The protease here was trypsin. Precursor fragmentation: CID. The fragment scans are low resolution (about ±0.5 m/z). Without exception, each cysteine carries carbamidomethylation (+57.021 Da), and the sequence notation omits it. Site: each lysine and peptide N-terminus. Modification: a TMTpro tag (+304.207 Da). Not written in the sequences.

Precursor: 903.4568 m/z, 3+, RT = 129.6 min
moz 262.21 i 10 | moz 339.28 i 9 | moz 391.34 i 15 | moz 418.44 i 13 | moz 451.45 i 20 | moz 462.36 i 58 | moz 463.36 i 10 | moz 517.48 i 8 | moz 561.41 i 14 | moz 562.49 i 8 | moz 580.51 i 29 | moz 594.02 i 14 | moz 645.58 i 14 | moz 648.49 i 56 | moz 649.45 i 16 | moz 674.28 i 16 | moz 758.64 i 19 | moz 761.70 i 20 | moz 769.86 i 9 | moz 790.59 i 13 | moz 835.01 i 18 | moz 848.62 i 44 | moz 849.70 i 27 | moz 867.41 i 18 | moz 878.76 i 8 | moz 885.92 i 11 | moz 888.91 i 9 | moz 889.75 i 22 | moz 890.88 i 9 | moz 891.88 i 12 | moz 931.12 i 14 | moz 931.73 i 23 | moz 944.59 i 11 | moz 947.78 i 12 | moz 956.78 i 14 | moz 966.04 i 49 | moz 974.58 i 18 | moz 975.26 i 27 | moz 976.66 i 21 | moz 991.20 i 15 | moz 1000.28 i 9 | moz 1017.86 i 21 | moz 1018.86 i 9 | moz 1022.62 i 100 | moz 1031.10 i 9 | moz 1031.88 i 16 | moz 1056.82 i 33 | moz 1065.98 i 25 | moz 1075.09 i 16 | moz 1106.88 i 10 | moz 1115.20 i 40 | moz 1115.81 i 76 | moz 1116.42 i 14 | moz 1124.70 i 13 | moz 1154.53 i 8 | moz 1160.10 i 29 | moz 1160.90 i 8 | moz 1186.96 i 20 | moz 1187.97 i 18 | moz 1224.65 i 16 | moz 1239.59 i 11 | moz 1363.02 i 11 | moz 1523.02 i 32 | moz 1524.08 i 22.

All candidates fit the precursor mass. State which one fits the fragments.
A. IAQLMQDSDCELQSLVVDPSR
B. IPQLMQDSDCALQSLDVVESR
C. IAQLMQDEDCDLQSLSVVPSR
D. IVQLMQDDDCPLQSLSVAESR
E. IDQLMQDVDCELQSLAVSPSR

D
b and y ions with a match: 3 for A, 4 for B, 2 for C, 19 for D and 8 for E.

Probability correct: 99%
Fragment matches: y2 = 262.21, y3 = 391.34, b1 = 418.44, y4 = 462.36, y4 M+1 = 463.36, b2 = 517.48, y5 = 561.41, y11^2 = 594.02, b3 = 645.58, y6 = 648.49, y6 M+1 = 649.45, y12^2 = 674.28, b4 = 758.64, y7 = 761.70, y8 = 848.62, y8 M+1 = 849.70, b12^2 = 867.41, b5 = 889.75, b5 M+1 = 890.88, b13^2 = 931.12, b14^2 = 974.58, y9 = 976.66, b6 = 1017.86, b6 M+1 = 1018.86, b15^2 = 1031.10, b17-H2O^2 = 1115.20, y11 = 1186.96, y11 M+1 = 1187.97, b10 = 1523.02, b10 M+1 = 1524.08